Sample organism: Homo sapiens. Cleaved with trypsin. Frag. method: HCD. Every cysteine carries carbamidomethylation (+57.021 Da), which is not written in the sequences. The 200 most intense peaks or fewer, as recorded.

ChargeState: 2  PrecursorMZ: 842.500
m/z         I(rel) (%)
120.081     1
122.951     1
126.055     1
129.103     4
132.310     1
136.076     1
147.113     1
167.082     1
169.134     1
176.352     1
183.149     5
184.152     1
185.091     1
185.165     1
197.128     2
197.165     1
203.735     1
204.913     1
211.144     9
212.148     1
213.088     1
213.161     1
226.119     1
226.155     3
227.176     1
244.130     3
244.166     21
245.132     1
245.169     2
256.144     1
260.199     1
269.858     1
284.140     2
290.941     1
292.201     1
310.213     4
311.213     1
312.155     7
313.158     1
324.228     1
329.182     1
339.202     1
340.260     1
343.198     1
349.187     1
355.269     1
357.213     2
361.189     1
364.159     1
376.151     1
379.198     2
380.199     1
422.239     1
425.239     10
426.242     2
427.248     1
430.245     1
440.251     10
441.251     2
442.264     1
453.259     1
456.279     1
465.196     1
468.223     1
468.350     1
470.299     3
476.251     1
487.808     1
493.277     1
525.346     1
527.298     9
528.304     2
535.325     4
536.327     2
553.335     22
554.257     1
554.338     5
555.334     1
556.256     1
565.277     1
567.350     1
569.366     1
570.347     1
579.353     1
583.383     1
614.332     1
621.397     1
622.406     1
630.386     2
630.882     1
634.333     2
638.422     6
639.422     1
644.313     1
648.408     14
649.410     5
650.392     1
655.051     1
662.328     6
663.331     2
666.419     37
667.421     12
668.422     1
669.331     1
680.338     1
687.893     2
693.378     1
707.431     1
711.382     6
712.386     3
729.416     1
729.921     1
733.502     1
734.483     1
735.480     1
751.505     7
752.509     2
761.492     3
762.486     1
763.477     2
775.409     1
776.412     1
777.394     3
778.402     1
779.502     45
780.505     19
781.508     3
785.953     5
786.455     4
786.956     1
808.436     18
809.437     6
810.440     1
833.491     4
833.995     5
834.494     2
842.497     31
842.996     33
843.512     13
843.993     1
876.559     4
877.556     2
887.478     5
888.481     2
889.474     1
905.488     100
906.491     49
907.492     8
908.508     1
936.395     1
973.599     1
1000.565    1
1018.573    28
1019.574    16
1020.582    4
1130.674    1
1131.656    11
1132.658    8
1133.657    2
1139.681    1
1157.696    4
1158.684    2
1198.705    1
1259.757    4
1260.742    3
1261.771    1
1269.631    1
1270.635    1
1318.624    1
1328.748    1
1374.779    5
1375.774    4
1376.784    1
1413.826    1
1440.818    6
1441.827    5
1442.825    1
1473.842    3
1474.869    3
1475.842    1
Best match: LPVDKILPPPSPWPK
Probability: 90%
PTMs: none; Chemical formula: C83H130N18O19; Bonds covered: 14 of 14; Organism: Homo sapiens; Precursor neutral mass: 1682.985 Da; Residues whose order the peaks leave open: none
Identified fragments:
- 905.49: y_8+
- 906.49: y_8+ 13C
- 779.50: b_7+
- 666.42: b_6+
- 843.00: parent++ 13C
- 842.50: parent++
- 1018.57: y_9+
- 553.34: b_5+
- 244.17: y_2+
- 780.51: b_7+ 13C
- 808.44: y_7+
- 1019.57: y_9+ 13C
- 648.41: b_6-H2O+
- 667.42: b_6+ 13C
- 1131.66: y_10+
- 440.25: internal PVDK
- 425.24: b_4+
- 211.14: b_2+
- 527.30: y_4+
- 907.49: y_8+ 13C2
- 1132.66: y_10+ 13C
- 312.16: internal PVD
- 751.51: a_7+
- 711.38: y_6+
- 809.44: y_7+ 13C
- 662.33: internal PPPSPW
- 638.42: a_6+
- 1440.82: b_13+
- 1374.78: y_12+
- 183.15: a_2+
- 1441.83: b_13+ 13C
- 649.41: b_6-H2O+ 13C
- 887.48: y_8-H2O+
- 785.95: y_14++
- 554.34: b_5+ 13C
- 834.00: parent-H2O++ 13C
- 535.33: b_5-H2O+
- 129.10: y_1-H2O+
- 310.21: b_3+
- 833.49: parent-H2O++
- 876.56: b_8+
- 1375.77: y_12+ 13C
- 1259.76: y_11+
- 1020.58: y_9+ 13C2
- 1157.70: b_11+
- 786.46: y_14++ 13C
- 244.13: internal DK
- 226.16: y_2-H2O+
- 781.51: b_7+ 13C2
- 1473.84: y_13+
- 712.39: y_6+ 13C
- 761.49: b_7-H2O+
- 470.30: internal DKIL
- 834.49: parent-H2O++ 13C2
- 284.14: internal PW
- 379.20: internal PPPS
- 888.48: y_8-H2O+ 13C
- 528.30: y_4+ 13C
- 1133.66: y_10+ 13C2
- 426.24: b_4+ 13C
- 752.51: a_7+ 13C
- 687.89: y_12++
- 245.17: y_2+ 13C
- 441.25: internal PVDK 13C
- 357.21: internal DKI
- 663.33: internal PPPSPW 13C
- 877.56: b_8+ 13C
- 197.13: internal PV
- 536.33: b_5-H2O+ 13C
- 292.20: b_3-H2O+
- 430.25: y_3+
- 147.11: y_1+
- 786.96: y_14++ 13C2
- 810.44: y_7+ 13C2
- 169.13: internal PV-CO
- 565.28: internal PPSPW
- 256.14: internal PW-CO
- 1442.83: b_13+ 13C2
- 639.42: a_6+ 13C
- 1376.78: y_12+ 13C2
- 668.42: b_6+ 13C2
- 570.35: b_11-H2O++
- 468.22: internal PSPW
- 614.33: y_5+
- 456.28: internal VDKI
- 1000.57: y_9-H2O+
- 212.15: b_2+ 13C
- 380.20: internal PPPS 13C
- 313.16: internal PVD 13C
- 311.21: b_3+ 13C
- 1139.68: b_11-H2O+
- 579.35: b_11++
- 343.20: internal VDK
- 355.27: internal KIL
- 476.25: internal PPPSP
- 693.38: y_6-H2O+
- 227.18: internal IL
- 427.25: b_4+ 13C2
- 185.09: internal PS
- 324.23: internal ILP
- 167.08: internal PS-H2O
- 184.15: a_2+ 13C
- 245.13: internal DK 13C